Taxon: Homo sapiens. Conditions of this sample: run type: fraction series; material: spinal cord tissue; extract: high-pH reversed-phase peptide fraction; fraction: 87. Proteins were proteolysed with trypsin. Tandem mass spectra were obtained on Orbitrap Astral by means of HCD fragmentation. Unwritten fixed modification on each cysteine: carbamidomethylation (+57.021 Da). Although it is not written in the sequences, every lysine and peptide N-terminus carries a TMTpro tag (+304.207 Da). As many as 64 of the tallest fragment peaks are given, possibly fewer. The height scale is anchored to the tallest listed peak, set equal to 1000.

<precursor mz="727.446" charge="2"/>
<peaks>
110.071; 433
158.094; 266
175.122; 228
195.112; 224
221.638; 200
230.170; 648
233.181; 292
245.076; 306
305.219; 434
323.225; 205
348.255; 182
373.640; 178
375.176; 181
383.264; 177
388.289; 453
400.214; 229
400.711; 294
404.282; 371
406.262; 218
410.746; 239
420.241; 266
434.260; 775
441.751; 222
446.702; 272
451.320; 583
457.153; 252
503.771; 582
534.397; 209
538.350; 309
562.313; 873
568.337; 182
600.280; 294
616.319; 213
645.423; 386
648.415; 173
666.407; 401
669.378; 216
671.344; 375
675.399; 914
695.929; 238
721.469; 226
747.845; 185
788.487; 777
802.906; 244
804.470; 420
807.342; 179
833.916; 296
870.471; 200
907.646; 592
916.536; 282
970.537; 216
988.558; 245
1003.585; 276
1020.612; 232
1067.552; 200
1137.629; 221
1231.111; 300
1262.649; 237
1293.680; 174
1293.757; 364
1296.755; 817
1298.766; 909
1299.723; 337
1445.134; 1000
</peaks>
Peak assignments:
- a1, 406.26
- b1, 434.26
- y1, 451.32
- y2, 538.35
- b2, 562.31
- y3, 666.41
- b3, 675.40
- b4, 788.49
- b5, 916.54
- b6, 1003.59
What it could be:
1. EQLIQSK: 95%
Chemical formula: C52[13C]14H114N12[15N]4O19 | Share of listed intensity explained: 24% | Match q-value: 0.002 | From protein: Microtubule-actin cross-linking factor 1, isoforms 1/2/3/4/5 (MACF1, Q9UPN3) | Order not shown by the fragments: none